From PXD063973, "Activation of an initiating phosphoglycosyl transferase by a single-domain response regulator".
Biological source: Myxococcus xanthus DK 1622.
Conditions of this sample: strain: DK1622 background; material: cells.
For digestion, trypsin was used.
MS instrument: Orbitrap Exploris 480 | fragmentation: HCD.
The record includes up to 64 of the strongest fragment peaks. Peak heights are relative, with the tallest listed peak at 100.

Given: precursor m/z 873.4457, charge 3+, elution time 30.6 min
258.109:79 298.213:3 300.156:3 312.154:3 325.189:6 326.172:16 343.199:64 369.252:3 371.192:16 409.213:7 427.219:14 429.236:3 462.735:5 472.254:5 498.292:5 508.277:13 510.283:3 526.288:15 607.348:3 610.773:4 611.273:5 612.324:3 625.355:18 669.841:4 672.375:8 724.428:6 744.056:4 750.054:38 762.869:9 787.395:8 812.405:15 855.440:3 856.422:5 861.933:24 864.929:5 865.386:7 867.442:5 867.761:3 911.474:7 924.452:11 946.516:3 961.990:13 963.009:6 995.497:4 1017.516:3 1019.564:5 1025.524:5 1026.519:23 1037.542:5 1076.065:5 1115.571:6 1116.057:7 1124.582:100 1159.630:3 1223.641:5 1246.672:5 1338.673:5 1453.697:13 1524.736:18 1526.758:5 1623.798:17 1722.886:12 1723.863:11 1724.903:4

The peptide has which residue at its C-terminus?
R, that is, arginine.

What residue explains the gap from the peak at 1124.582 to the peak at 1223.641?
The spacing of 99.059 matches valine (V), whose residue mass is 99.068.

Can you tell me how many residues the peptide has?
It has 25 residues.

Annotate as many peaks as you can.
y4 at 472.25, y6 +TV at 672.38, y7 +D at 787.40, y8 +H at 924.45, y8²⁺ at 462.74, y9 +L at 1037.54, y10 +S at 1124.58, y11 +V at 1223.64, y11²⁺ at 612.32, y12 +D at 1338.67, y12²⁺ at 669.84, y13 +D at 1453.70, y14 +A at 1524.74, y14²⁺ at 762.87, y15 +V at 1623.80, y15²⁺ at 812.41, y16 +V at 1722.89, y16²⁺ at 861.93, y17²⁺ +V at 911.47, y18²⁺ +T at 961.99, y19²⁺ +E at 1026.52, y20²⁺ +V at 1076.07, b3 +AEG at 258.11, b4 +I at 371.19, y19-H2O²⁺ at 1017.52, y21-H2O²⁺ at 1115.57, y21-NH3²⁺ at 1116.06, a4 at 343.20, precursor-H2O³⁺ at 867.44, precursor-NH3³⁺ at 867.76, internal-VVV at 298.21, internal-EGI at 300.16, internal-PVE at 326.17, internal-VVVA at 369.25, internal-PVET at 427.22, internal-VETV at 429.24, internal-PVETV at 526.29, internal-PVETVV at 625.36

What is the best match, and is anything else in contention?
AEGIPVETVVVADDVSLHDTVEPAR 0.99

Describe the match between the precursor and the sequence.
Error in ppm: -3.2 (calculated m/z 873.4485).

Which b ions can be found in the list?
b3 and b4.

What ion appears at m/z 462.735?
m/z: 462.735 | Ion: y8²⁺ | Description: the last 8 residues (HDTVEPAR), charge 2+

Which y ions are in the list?
y4, y6, y7, y8, y9, y10, y11, y12, y13, y14, y15, y16, y17, y18, y19 and y20.